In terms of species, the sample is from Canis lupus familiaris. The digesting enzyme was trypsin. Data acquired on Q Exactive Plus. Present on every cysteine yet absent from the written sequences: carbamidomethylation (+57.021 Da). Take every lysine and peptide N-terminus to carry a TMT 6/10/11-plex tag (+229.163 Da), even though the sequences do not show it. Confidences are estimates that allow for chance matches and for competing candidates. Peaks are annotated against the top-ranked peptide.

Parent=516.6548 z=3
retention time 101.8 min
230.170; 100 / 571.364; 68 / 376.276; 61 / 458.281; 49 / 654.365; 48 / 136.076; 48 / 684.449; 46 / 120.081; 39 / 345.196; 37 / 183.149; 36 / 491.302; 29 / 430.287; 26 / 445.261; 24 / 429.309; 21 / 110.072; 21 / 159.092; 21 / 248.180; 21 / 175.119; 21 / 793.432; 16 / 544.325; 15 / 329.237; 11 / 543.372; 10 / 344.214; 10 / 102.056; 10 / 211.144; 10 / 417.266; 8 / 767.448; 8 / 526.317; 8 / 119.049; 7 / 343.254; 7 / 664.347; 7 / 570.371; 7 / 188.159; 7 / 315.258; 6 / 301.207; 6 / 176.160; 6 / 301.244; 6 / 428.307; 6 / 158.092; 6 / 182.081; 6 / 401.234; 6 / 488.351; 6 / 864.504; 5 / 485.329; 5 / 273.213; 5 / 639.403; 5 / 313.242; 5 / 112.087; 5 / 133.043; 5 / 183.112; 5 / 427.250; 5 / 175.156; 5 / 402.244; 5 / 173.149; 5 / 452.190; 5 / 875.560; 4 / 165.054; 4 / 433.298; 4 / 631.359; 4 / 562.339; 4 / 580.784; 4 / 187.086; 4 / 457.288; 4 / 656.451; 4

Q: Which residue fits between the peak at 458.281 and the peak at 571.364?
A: Observed 113.083, residue mass 113.084, matched to leucine or isoleucine (L/I).

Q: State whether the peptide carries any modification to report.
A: Nope.

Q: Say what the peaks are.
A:
mz,ion
136.08,imm Y
183.15,int. LP-CO
211.14,int. LP
230.17,intact tag
345.20,b1
376.28,y1
430.29,a2
458.28,b2
491.30,y2
543.37,a3
571.36,b3
654.37,y3
656.45,a4
684.45,b4
767.45,y4
864.50,y5

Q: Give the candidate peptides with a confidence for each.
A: DIILPIYDK
Reliability: 0.99
Close rivals: nothing close